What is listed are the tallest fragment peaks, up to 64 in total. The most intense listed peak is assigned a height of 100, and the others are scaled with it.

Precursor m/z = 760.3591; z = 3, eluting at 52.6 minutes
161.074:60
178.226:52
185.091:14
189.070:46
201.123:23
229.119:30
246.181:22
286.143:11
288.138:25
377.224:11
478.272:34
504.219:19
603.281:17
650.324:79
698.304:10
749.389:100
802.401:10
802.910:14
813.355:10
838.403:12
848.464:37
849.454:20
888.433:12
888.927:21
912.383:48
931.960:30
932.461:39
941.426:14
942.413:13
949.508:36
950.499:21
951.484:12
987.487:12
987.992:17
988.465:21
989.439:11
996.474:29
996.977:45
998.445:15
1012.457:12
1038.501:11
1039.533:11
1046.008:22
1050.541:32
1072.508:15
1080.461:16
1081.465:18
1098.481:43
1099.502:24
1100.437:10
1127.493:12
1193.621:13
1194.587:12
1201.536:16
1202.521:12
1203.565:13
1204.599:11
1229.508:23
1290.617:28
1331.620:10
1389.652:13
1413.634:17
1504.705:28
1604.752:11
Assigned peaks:
749.389,y7
650.324,y6
161.074,a2
912.383,b9
189.070,b2
996.977,y19++ iso1
1098.481,b11
932.461,y18++ iso1
848.464,y8
949.508,y9
478.272,y4
1050.541,y10
229.119,internal VE
931.960,y18++
996.474,y19++
1504.705,y14
288.138,b3
201.123,internal TV
1229.508,b12
246.181,y2
1046.008,y20++
888.927,y17++ iso1
504.219,b5
1081.465,b11-H2O iso1
987.992,y19-H2O++ iso1
1413.634,b14-H2O
1080.461,b11-H2O
888.433,y17++
987.487,y19-H2O++
377.224,y3
802.401,y15++
Matches: {"GMVESTAVDVSMTTVVGDTMVK + a sodium ion in place of a proton (+21.982 Da) (site open)": "90%"}
Measured neutral mass: 2278.055 Da

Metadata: The sample was obtained from Pyropia haitanensis. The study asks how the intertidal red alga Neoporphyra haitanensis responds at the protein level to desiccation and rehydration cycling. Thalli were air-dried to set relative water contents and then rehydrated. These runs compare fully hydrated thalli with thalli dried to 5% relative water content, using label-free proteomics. Sample details: material: thalli; treatment: hydrated (control). Peptides were generated by digestion with trypsin. Mass spectrometer: Orbitrap Fusion Lumos. Fragmentation method: HCD.